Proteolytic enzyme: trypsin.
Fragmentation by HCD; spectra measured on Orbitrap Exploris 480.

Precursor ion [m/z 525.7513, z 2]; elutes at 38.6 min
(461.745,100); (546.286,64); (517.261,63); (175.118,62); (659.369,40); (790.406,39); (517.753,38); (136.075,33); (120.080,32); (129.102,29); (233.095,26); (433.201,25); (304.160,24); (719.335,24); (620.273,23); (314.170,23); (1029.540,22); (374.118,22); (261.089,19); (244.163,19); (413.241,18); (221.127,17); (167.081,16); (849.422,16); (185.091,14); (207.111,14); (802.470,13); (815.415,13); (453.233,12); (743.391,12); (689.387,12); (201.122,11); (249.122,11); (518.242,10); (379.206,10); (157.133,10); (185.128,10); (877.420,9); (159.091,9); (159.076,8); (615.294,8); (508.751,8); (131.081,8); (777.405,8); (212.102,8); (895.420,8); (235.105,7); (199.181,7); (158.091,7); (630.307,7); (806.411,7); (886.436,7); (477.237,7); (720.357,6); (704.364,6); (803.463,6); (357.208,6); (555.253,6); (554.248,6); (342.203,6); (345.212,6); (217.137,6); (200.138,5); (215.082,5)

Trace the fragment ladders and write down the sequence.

The uncharged mass of the precursor at m/z 525.7513 (2+) is 1049.488 Da.

y series read C-terminus first; origin at water plus a proton (19.018):
y1 175.118: +156.100 = R
y2 304.160: +129.042 = E
y3 433.201: +129.041 = E
y4 546.286: +113.085 = L/I
y5 659.369: +113.083 = L/I
y6 790.406: +131.037 = M
The whole peptide (MH+) lies 260.09 above the last y ion, matching maybe E + M; order not shown

The steps fix <gap 260.09>MLLEER, where a mass stands for residues that they leave open. Any L could be I.

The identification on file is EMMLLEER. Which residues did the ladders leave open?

260.09: EM, 260.083 by calculation
Its calculated mass is 1049.489 Da, and the precursor gives 1049.488.

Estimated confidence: firm, 99%
Peak assignments: y1-17 158.091 | y1 175.118 | a2 233.095 | b2 261.089 | y2 304.160 | b3-18 374.118 | y3 433.201 | y4 546.286 | y5 659.369 | y6 790.406